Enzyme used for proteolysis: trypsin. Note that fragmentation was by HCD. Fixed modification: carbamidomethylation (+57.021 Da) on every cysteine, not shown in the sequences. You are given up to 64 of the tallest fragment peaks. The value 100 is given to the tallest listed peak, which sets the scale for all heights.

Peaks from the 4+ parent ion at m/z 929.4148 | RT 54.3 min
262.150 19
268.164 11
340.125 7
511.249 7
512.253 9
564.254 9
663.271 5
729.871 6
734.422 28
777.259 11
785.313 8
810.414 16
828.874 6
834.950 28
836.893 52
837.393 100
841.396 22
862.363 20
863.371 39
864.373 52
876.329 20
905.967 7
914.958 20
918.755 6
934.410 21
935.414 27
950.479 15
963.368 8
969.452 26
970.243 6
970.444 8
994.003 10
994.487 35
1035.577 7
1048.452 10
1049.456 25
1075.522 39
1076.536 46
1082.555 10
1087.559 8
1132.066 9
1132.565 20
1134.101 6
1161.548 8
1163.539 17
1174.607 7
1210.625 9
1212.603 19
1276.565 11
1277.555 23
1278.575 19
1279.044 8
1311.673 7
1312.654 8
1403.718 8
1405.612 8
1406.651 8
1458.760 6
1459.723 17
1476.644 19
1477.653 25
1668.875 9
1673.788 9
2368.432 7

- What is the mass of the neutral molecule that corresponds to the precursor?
  Computed: 3713.630 Da. Method: (m/z − 1.00728) × 4.

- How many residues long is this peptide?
  A total of 32 residues.

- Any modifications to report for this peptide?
  No reportable modification.

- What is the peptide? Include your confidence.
  SDHYNCVSSGGQCLYSACPIFTKIQGTCYRGK
Match confidence: 90%

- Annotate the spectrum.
  262.150  y4++
841.396  y7
969.452  y8
1082.555  y9
1210.625  y10
1311.673  y11
1458.760  y12
729.871  y12++
1668.875  y14
834.950  y14++
914.958  y15++
950.479  y16++
994.003  y17++
1075.522  y18++
1132.066  y19++
340.125  b3
777.259  b6
876.329  b7
963.368  b8
905.967  y15-H2O++
1132.565  y19++ 13C

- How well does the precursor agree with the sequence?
  The theoretical m/z is 929.4194, which gives an error of -4.9 ppm.

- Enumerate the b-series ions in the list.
  b3, b6, b7 and b8.

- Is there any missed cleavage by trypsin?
  No cut occurred after K23 and R30, so the count is 2.

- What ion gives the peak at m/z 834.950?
  At m/z 834.950 the ion is y14++, which denotes the last 14 residues (PIFTKIQGTCYRGK), charge 2+.